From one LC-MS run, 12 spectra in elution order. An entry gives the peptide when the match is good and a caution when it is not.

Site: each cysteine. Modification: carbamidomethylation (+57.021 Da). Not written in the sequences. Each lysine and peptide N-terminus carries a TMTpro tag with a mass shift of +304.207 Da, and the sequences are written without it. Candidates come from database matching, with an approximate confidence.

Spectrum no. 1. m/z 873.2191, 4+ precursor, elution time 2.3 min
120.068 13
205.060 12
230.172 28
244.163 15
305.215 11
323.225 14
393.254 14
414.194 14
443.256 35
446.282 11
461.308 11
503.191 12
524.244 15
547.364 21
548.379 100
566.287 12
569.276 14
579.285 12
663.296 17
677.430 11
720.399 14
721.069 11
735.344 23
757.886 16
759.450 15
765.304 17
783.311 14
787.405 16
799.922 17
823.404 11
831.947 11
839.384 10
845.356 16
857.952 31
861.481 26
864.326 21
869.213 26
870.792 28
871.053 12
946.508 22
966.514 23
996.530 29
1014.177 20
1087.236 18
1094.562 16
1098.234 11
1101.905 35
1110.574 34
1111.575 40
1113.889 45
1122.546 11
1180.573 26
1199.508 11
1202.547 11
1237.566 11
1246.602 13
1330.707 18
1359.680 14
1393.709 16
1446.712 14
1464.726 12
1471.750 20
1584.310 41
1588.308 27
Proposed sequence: unknown

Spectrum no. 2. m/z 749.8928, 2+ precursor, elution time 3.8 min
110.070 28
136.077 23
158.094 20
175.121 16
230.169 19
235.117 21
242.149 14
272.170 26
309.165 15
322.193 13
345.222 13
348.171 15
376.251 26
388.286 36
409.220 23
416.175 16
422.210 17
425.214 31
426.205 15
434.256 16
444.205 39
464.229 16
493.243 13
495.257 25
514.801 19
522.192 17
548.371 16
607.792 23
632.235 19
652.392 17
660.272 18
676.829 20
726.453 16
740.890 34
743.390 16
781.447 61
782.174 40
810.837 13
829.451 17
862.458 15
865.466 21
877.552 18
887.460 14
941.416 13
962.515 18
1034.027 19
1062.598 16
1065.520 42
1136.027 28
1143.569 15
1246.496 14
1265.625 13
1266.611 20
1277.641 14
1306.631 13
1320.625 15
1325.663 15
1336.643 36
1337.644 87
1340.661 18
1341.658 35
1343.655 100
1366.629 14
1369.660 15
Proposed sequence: no reliable match

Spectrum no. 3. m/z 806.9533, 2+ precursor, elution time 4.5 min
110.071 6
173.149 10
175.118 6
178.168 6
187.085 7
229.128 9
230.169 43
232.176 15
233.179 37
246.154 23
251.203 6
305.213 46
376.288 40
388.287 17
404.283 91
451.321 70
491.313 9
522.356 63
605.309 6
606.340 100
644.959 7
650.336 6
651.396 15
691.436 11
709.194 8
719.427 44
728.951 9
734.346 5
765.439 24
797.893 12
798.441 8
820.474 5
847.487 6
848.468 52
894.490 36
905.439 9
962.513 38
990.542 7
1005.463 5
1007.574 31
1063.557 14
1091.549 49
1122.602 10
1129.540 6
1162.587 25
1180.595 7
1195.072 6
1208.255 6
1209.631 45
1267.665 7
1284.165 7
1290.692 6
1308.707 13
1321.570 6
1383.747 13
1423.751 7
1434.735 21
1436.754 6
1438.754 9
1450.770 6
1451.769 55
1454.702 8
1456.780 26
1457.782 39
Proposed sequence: VSDLENEAK, probability 99%
Peak identities: 606.340 is b3; 404.283 is b1; 451.321 is y1; 522.356 is y2; 848.468 is b5; 1091.549 is b7; 305.213 is whole tag; 1209.631 is y8; 719.427 is b4; 376.288 is a1; 962.513 is b6; 894.490 is y5; 1007.574 is y6; 1162.587 is b8; 765.439 is y4; 651.396 is y3; 1063.557 is a7; 691.436 is a4; 1122.602 is y7; 491.313 is b2; 798.441 is precursor-NH3 2+; 990.542 is y6-NH3; 605.309 is y8 2+; 820.474 is a5

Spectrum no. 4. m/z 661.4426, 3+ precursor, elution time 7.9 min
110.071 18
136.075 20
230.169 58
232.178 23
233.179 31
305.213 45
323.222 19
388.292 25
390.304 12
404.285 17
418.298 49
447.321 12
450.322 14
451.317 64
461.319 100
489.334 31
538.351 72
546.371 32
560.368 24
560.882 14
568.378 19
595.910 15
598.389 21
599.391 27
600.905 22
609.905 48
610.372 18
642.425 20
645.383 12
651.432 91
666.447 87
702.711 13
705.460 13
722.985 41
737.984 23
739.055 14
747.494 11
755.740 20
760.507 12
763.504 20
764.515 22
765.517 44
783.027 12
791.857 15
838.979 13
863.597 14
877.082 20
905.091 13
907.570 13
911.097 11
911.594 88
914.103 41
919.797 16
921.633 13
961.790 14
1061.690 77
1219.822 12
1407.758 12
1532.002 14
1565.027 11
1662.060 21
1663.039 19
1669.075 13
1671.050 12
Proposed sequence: no peptide assigned

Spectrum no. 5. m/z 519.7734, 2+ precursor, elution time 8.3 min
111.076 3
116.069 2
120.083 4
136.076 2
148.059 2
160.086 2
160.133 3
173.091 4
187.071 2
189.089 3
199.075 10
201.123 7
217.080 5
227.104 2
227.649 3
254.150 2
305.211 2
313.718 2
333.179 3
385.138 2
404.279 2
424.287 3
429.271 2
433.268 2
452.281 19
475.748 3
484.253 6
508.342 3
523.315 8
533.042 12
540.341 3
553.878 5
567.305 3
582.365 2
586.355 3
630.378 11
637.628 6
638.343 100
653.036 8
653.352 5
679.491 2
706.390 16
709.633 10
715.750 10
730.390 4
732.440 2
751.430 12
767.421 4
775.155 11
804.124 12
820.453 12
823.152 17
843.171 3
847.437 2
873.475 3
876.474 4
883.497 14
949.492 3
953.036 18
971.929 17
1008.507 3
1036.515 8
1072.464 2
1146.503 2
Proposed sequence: unidentified

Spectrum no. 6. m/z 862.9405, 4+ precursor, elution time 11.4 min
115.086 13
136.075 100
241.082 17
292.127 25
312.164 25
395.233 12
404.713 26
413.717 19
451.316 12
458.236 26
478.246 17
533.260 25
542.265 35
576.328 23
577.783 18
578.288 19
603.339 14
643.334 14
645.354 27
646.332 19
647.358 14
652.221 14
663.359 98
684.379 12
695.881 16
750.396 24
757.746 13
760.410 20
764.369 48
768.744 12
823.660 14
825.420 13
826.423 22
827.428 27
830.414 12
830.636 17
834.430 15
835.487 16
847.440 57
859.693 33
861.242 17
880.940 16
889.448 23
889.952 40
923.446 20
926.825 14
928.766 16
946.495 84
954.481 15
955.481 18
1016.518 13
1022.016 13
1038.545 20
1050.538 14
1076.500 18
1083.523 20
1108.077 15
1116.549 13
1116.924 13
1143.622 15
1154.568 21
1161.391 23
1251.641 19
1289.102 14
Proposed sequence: EAASYQEALARLEEEGQSLKDEM[Oxidation]AR, probability 90%
Peak identities: 136.075 is immonium Y; 663.359 is b4; 645.354 is b4-H2O; 458.236 is y4-CH4SO; 576.328 is b3; 826.423 is b5; 1154.568 is b8; 1083.523 is b7; 955.481 is b6 M+1; 954.481 is b6

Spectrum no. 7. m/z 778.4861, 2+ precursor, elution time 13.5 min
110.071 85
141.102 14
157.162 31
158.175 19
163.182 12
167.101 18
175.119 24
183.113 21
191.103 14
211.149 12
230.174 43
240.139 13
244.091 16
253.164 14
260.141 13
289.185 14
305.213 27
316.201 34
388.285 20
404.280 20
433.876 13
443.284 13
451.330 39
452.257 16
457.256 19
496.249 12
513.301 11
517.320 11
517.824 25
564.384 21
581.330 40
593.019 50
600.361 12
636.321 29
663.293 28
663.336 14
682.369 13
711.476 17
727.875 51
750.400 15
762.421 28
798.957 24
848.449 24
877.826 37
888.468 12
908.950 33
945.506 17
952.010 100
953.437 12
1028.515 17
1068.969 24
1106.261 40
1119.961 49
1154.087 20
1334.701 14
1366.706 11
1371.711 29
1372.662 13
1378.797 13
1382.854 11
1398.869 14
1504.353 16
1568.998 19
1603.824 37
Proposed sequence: no confident match

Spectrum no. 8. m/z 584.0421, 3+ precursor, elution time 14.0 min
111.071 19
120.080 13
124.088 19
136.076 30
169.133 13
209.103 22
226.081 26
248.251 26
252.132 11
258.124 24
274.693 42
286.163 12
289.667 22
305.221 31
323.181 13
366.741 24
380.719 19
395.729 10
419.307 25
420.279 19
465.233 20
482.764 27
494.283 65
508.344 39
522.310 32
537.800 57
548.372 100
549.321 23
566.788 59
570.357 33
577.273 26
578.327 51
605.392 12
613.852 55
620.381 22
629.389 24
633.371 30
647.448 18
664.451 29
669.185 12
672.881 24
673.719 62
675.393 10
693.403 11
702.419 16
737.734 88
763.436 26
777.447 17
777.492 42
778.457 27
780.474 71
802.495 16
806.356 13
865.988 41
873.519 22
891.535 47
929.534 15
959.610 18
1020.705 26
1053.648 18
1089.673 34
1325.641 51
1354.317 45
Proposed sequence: LCISIVVLPK, probability 55%
Peak identities: 548.372 is y2; 578.327 is b2; 891.535 is b5; 274.693 is y2 2+; 1089.673 is b7; 778.457 is b4; 873.519 is b5-H2O

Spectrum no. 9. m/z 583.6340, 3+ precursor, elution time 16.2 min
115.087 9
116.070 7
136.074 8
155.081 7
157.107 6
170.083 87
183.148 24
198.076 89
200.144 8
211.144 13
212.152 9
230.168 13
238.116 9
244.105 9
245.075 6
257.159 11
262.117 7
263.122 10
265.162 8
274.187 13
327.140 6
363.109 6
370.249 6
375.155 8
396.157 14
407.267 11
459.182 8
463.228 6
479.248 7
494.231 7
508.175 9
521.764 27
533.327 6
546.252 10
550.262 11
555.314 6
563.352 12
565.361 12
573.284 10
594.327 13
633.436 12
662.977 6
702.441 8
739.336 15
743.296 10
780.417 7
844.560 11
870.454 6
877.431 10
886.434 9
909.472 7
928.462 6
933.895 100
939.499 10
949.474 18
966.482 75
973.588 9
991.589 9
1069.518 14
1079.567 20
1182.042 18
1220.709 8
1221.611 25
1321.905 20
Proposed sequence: no confident match

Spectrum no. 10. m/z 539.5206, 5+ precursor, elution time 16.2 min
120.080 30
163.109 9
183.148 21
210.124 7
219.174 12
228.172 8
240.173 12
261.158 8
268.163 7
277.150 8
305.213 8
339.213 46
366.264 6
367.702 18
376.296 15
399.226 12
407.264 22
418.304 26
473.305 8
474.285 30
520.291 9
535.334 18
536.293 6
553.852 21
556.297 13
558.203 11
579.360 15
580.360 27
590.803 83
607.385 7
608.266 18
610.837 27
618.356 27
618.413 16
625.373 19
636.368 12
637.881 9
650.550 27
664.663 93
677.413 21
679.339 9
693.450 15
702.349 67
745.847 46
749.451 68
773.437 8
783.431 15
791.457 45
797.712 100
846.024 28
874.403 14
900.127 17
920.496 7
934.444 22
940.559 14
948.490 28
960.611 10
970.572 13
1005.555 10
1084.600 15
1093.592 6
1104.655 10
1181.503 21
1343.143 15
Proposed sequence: VMTIAPGLFGTPLLTSLPEK, probability 90%
Peak identities: 749.451 is b4; 339.213 is y3 2+; 120.080 is immonium F; 618.356 is b3-H2O; 580.360 is y2; 677.413 is y3; 636.368 is b3; 305.213 is whole tag

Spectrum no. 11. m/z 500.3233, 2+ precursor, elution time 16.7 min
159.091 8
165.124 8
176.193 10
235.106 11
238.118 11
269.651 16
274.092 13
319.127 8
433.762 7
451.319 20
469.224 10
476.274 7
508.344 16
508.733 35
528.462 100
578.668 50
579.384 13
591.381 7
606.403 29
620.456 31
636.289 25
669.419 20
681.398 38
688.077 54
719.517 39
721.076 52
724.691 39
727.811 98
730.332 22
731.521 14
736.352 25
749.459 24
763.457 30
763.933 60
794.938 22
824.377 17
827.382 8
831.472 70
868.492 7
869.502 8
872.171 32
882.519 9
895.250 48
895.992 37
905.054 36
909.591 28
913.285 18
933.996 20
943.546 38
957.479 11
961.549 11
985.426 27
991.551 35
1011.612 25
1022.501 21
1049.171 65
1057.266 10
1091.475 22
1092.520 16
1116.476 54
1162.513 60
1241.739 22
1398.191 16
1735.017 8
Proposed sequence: no confident match

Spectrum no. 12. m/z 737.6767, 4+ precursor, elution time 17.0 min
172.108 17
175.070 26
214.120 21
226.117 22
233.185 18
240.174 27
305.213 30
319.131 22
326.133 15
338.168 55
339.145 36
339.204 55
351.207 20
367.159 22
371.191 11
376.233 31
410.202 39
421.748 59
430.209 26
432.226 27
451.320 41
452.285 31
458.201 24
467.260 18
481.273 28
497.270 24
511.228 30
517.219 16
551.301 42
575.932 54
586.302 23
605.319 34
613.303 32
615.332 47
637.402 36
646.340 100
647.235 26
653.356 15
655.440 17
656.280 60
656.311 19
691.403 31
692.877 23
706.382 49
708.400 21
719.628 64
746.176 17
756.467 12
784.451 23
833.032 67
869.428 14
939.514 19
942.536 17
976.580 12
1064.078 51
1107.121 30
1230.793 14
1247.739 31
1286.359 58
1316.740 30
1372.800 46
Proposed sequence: unidentified

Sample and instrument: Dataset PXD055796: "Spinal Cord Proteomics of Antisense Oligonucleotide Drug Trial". Sample from Homo sapiens. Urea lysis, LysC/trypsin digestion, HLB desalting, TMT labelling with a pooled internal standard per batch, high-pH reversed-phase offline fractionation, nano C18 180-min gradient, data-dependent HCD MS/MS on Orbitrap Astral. The sample: run type: fraction series; material: spinal cord tissue; extract: high-pH reversed-phase peptide fraction; fraction: 55. The proteins had been digested by trypsin. Instrument: Orbitrap Astral (fragmentation by HCD).